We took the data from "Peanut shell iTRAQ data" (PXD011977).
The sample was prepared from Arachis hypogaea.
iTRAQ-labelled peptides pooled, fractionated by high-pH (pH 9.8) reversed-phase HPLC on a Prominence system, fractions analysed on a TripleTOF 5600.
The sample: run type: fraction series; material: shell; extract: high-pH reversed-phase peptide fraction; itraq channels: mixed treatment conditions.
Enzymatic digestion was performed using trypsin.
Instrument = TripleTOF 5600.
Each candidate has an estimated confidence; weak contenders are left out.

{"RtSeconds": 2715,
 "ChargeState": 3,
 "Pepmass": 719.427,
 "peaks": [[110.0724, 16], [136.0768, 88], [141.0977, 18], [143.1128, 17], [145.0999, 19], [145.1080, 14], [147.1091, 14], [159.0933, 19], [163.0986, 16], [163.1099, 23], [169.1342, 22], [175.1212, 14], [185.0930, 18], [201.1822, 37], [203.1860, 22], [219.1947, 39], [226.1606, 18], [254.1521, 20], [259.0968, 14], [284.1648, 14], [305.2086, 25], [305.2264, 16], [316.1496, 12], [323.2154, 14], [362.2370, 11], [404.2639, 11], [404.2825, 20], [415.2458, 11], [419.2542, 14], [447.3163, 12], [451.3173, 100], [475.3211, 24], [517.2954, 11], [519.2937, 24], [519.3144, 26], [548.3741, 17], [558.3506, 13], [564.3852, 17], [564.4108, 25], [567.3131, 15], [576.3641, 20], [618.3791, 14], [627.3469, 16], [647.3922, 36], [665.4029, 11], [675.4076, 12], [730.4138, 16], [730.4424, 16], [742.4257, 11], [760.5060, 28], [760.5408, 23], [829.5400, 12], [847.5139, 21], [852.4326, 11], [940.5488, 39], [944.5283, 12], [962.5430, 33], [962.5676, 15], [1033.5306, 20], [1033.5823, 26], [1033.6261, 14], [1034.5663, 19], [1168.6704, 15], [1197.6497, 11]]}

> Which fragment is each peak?
136.0768 immonium Y, 226.1606 y1^2+, 316.1496 internal TVD, 362.2370 b1, 447.3163 a2, 451.3173 y1, 475.3211 b2, 548.3741 a3, 558.3506 b3-H2O, 564.4108 y2, 576.3641 b3, 647.3922 b4, 730.4424 b5-H2O, 829.5400 y5-H2O, 847.5139 b6, 944.5283 b7-H2O, 962.5430 b7, 1033.5823 b8

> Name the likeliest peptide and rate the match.
(+304.21)-GLTATVDAYLSPVIK(+304.21)
Estimated confidence: firm
Alternatives: none close

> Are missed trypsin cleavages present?
No.

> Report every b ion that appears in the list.
b1, b2, b3, b4, b6, b7 and b8.

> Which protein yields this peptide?
5-oxoprolinase (Ahy_B10g101217, A0A444WYV4), residues 241 to 255 (shared; other genes: 1).

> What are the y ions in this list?
y1 and y2.